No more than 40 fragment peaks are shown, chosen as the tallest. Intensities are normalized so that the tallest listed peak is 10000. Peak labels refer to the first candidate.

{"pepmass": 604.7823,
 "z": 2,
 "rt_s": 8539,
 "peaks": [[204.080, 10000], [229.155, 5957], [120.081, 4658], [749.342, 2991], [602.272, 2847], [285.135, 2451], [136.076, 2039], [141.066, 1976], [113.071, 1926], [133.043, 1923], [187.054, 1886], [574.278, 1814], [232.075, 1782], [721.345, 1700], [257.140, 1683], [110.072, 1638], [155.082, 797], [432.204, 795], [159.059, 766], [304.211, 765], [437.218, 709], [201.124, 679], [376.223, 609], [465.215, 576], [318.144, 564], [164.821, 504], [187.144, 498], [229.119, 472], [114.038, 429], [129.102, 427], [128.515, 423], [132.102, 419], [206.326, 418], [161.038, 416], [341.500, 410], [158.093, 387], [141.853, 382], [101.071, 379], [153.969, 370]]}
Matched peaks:
  132.102 y1+ +L
  229.155 y2+ +P
  376.223 y3+ +F
  232.075 b2+ +C[Carbamidomethyl]A
  133.043 a1+
  204.080 a2+
  155.082 int. PG
  257.140 int. FH-CO
  285.135 int. FH
  318.144 int. PGY
  432.204 int. FHF
  465.215 int. PGYF
  602.272 int. PGYFH
  749.342 int. PGYFHF
  110.072 imm(H)
  120.081 imm(F)
  136.076 imm(Y)
Candidate peptides:
1. C[Carbamidomethyl]APGYFHFPL: weak

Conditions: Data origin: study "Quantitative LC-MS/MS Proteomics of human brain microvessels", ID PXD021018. Derived from Homo sapiens. Sample conditions: material: brain microvessels; extract: tryptic peptides (FASP). Cleavage enzyme: trypsin. Fragmentation by HCD; spectra measured on Q Exactive HF.